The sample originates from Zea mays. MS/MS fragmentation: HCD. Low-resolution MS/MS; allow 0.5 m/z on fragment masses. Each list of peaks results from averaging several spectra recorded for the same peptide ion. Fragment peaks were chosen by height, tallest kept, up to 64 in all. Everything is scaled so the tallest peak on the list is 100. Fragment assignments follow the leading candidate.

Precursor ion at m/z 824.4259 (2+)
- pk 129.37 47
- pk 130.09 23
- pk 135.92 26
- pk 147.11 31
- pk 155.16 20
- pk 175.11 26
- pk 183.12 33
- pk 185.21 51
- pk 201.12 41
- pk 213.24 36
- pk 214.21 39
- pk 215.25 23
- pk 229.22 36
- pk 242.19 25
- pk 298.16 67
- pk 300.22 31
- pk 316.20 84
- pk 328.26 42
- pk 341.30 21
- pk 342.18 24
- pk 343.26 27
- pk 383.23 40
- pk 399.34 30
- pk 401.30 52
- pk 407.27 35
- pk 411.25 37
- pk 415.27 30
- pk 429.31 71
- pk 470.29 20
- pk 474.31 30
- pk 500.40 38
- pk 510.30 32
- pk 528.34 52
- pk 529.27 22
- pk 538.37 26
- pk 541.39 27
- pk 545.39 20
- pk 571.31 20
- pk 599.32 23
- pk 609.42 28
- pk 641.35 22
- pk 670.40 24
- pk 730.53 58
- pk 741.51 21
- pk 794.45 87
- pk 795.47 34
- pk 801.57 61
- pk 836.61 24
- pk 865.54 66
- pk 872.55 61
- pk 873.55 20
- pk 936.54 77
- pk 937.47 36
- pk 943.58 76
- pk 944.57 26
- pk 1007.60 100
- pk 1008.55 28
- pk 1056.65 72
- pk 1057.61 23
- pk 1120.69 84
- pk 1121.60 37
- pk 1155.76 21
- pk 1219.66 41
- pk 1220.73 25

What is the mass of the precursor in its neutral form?
The value is 1646.837 Da, the product of (m/z − 1.00728) and 2.

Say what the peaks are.
y1 +K 147.11
y3 +M[Oxidation]I 407.27
y4 +M 538.37
y5 +A 609.42
y7 +GQ 794.45
y8 +A 865.54
y9 +A 936.54
y10 +A 1007.60
y11 +I 1120.69
y12 +V 1219.66
b2 +EA 201.12
b3 +D 316.20
b4 +I 429.31
b5 +V 528.34
b6 +I 641.35
y1-NH3 130.09
y2-H2O 242.19
b2-H2O 183.12
b3-H2O 298.16
b4-H2O 411.25
b5-H2O 510.30
b9-H2O 836.61
a4 401.30
b5 iso1 529.27
y7 iso1 795.47
y9 iso1 937.47
y10 iso1 1008.55
y11 iso1 1121.60
y12 iso1 1220.73

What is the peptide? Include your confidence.
EADIVIAAAGQAMM[Oxidation]IK [90%]; EADIVIAAAGQAM[Oxidation]MIK [10%]

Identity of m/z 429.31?
The peak at m/z 429.31 is b4: the first 4 residues (EADI), charge 1+.

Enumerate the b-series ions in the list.
b2, b3, b4, b5 and b6.

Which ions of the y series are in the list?
y1, y3, y4, y5, y7, y8, y9, y10, y11 and y12.

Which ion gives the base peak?
m/z 1007.60 is due to y10, that is, the last 10 residues (AAAGQAMMIK), charge 1+.